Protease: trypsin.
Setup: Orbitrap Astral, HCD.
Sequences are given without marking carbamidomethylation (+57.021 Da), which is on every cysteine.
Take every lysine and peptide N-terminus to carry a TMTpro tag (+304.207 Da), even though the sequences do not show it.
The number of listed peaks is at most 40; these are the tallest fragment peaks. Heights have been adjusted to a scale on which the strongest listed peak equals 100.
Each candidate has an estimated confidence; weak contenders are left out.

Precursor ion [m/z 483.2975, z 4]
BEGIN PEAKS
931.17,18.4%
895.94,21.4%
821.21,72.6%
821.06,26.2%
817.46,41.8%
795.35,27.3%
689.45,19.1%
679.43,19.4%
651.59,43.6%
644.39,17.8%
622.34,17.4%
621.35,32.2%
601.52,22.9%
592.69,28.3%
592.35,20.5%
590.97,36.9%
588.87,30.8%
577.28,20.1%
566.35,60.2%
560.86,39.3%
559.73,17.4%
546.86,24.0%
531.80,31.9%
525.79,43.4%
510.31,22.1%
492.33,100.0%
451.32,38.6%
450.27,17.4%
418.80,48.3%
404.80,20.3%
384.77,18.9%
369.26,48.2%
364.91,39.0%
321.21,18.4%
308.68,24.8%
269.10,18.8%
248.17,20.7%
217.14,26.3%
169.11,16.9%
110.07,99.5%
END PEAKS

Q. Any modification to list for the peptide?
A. No.

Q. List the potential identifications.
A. KVFHMLDK
Confidence in the match: near certain, 99%

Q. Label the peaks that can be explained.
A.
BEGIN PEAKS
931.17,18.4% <none>
895.94,21.4% <none>
821.21,72.6% <none>
821.06,26.2% <none>
817.46,41.8% <none>
795.35,27.3% <none>
689.45,19.1% <none>
679.43,19.4% <y3>
651.59,43.6% <none>
644.39,17.8% <none>
622.34,17.4% <none>
621.35,32.2% <none>
601.52,22.9% <none>
592.69,28.3% <none>
592.35,20.5% <none>
590.97,36.9% <none>
588.87,30.8% <none>
577.28,20.1% <none>
566.35,60.2% <y2>
560.86,39.3% <b4 2+>
559.73,17.4% <none>
546.86,24.0% <none>
531.80,31.9% <none>
525.79,43.4% <none>
510.31,22.1% <none>
492.33,100.0% <b3 2+>
451.32,38.6% <y1>
450.27,17.4% <none>
418.80,48.3% <b2 2+>
404.80,20.3% <none>
384.77,18.9% <none>
369.26,48.2% <b1 2+>
364.91,39.0% <none>
321.21,18.4% <none>
308.68,24.8% <none>
269.10,18.8% <none>
248.17,20.7% <none>
217.14,26.3% <none>
169.11,16.9% <none>
110.07,99.5% <Imm-H>
END PEAKS

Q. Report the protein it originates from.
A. Parvalbumin alpha (PVALB, P20472), residues 46 to 53.

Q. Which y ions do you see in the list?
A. y1, y2 and y3.

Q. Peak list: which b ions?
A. b1, b2, b3 and b4.

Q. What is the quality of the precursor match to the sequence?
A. m/z (calc) = 483.2996; error = -4.3 ppm.